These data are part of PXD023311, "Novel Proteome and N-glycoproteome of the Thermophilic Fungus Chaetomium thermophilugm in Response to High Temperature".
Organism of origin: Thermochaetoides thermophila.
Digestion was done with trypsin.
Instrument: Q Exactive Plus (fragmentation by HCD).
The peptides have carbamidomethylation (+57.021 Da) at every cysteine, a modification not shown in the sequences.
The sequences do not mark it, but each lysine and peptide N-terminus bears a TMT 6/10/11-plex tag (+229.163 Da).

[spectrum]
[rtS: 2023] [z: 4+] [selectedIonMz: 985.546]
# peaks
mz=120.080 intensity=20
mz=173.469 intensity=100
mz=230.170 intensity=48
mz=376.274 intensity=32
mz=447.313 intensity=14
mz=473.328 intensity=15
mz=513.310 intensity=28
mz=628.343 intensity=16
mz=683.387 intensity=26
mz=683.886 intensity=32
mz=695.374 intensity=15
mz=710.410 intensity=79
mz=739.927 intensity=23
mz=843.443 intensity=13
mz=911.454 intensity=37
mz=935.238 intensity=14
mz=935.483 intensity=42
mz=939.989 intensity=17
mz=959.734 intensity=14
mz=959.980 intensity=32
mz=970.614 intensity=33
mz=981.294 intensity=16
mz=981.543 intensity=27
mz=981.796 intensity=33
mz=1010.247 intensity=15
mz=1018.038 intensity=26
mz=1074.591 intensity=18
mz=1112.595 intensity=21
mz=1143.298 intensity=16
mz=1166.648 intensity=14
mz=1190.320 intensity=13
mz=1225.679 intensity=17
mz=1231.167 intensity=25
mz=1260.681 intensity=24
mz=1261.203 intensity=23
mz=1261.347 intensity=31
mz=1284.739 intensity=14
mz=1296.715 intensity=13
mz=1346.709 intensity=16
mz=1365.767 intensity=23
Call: FANNWSLKPEFQNLLAELPKPADDAAVPR (confidence 0.90)
PTMs: only the fixed ones; Chemical formula: C173[13C]12H287N42[15N]3O49; Share of listed intensity explained: 53%; Cleavages seen: 10 of 28; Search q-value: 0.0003; Source protein: Transcription initiation factor IIF subunit beta (CTHT_0003460, G0RZM2); Residues: 303-331; Protein's organism: Chaetomium thermophilum; Observed mass: 3938.155 Da; Order taken from the database: F1-K8, P9-N13, L15-A16, P19-K20, P21-D23, V27-R29
Matched peaks: 710.410 = b8^2+ | 230.170 = intact tag | 911.454 = y9 | 981.796 = precursor-NH3^4+ iso2 | 683.886 = y11^2+ iso1 | 513.310 = y5 | 981.543 = precursor-NH3^4+ iso1 | 683.387 = y11^2+ | 1018.038 = b13^2+ | 1231.167 = b17^2+ | 1260.681 = y21^2+ | 739.927 = y12^2+ | 1365.767 = y11 | 120.080 = immonium F | 1074.591 = b14^2+ | 981.294 = precursor-NH3^4+ | 628.343 = y6 | 1010.247 = b20^3+ | 1166.648 = b16^2+ | 1190.320 = b26^3+